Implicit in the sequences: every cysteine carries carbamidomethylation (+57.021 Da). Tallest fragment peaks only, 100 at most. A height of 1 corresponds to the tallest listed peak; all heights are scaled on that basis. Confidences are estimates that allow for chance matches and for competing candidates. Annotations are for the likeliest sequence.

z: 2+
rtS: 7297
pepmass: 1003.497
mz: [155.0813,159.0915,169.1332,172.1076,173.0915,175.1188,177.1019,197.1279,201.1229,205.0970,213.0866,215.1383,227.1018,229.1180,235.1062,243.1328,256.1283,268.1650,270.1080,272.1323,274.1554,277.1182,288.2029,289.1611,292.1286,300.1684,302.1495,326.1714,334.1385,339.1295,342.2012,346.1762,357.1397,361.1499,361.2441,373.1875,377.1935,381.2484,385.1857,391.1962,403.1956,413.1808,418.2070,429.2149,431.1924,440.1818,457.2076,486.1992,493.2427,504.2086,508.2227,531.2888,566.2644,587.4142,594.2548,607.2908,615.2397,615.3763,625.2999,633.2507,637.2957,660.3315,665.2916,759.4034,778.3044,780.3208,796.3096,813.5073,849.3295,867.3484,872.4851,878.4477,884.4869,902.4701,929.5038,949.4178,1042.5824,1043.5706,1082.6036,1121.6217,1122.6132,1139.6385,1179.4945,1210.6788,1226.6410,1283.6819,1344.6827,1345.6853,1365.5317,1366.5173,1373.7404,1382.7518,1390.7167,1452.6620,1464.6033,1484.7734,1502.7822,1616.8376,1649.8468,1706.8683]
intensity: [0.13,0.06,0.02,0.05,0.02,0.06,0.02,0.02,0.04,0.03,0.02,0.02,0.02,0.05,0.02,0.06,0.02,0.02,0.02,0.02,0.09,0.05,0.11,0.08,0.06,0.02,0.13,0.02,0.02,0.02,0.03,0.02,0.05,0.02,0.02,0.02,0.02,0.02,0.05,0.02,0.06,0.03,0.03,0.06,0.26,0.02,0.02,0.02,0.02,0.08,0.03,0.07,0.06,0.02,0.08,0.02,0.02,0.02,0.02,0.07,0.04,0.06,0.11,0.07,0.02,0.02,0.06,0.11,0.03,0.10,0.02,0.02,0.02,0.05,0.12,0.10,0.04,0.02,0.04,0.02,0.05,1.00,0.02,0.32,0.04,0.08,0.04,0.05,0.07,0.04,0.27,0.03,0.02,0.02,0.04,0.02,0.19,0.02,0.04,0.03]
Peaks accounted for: y1 at 175.1188; y2 at 289.1611; y3 at 418.2070; y4 at 531.2888; y5 at 660.3315; y6 at 759.4034; y7 at 872.4851; y8 at 929.5038; y9 at 1042.5824; y10 at 1139.6385; y11 at 1210.6788; y12 at 1373.7404; y13 at 1502.7822; y14 at 1649.8468; y15 at 1706.8683; y16++ at 902.4701; b4 at 357.1397; b5 at 504.2086; b6 at 633.2507; b7 at 796.3096; b8 at 867.3484; y2-NH3 at 272.1323; y10-H2O at 1121.6217; y10-NH3 at 1122.6132; y13-H2O at 1484.7734; b4-H2O at 339.1295; b5-H2O at 486.1992; b6-H2O at 615.2397; b7-H2O at 778.3044; int. PG at 155.0813; int. GF-CO at 177.1019; int. VE-CO at 201.1229; int. GF at 205.0970; int. DP at 213.0866; int. EL-CO at 215.1383; int. VE at 229.1180; int. YA at 235.1062; int. EL at 243.1328; int. PIG at 268.1650; int. DPG at 270.1080; int. FE at 277.1182; int. PGF at 302.1495; int. GFE at 334.1385; int. LVE at 342.2012; int. PIGL at 381.2484; int. PGFE at 431.1924; int. FEY at 440.1818; int. PGFEY at 594.2548; int. PGFEYA at 665.2916
Plausible peptides:
* SDPGFEYAPIGLVELENR: 0.99
Mods: none | Chemical formula: C90H136N22O30 | Calculated monoisotopic mass: 2004.9793 Da | Matched intensity: 69% | Bond coverage: 16 of 17 | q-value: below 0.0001 | Protein match: Transcriptional regulator, LuxR family (SPO1012, Q5LUP1) | Protein positions: 2-19 | Protein's organism: Ruegeria pomeroyi | Measured neutral mass: 2004.979 Da | Residues whose order the peaks leave open: S1-D2

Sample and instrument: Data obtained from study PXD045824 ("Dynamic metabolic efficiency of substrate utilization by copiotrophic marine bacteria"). Species listed for the study: Alteromonas macleodii and Ruegeria pomeroyi DSS-3. Protein digestion was performed with trypsin. Instrument: Orbitrap Fusion.